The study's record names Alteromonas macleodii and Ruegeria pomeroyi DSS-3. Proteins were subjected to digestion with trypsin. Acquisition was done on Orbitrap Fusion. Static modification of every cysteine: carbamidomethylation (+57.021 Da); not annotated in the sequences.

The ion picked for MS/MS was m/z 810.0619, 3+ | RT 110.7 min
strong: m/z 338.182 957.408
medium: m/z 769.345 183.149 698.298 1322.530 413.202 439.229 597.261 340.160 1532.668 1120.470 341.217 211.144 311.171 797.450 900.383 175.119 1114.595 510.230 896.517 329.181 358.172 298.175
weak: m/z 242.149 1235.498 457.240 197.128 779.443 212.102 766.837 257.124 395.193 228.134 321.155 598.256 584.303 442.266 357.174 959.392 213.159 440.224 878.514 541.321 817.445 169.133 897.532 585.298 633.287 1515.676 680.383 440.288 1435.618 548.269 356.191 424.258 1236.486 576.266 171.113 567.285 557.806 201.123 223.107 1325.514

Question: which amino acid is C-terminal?
R, arginine.

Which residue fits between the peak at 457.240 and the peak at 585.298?
Delta = 128.058; match: glutamine (Q) (residue mass 128.059).

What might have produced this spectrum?
GAQTVQLVVPISDYGMATSGDYR
Estimated confidence: very high, 99%
Other contenders: none in contention

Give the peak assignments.
175.119 y1; 338.182 y2; 510.230 y4; 597.261 y5; 769.345 y7; 900.383 y8; 957.408 y9; 1120.470 y10; 1235.498 y11; 1322.530 y12; 1435.618 y13; 1532.668 y14; 766.837 y14^2+; 257.124 b3; 358.172 b4; 457.240 b5; 585.298 b6; 797.450 b8; 896.517 b9; 321.155 y2-17; 340.160 b4-18; 439.229 b5-18; 567.285 b6-18; 779.443 b8-18; 878.514 b9-18; 169.133 internal VP-28; 183.149 internal PI-28; 197.128 internal VP; 201.123 internal TV; 211.144 internal PI; 213.159 internal LV; 228.134 internal VQ; 242.149 internal QL; 298.175 internal PIS; 311.171 internal QTV-18; 329.181 internal QTV; 341.217 internal VQL; 413.202 internal PISD; 440.288 internal VQLV; 442.266 internal TVQL; 576.266 internal PISDY; 633.287 internal PISDYG

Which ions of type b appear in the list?
b3, b4, b5, b6, b8 and b9.

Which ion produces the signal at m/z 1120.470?
What appears at m/z 1120.470 is y10, namely the last 10 residues (YGMATSGDYR), charge 1+.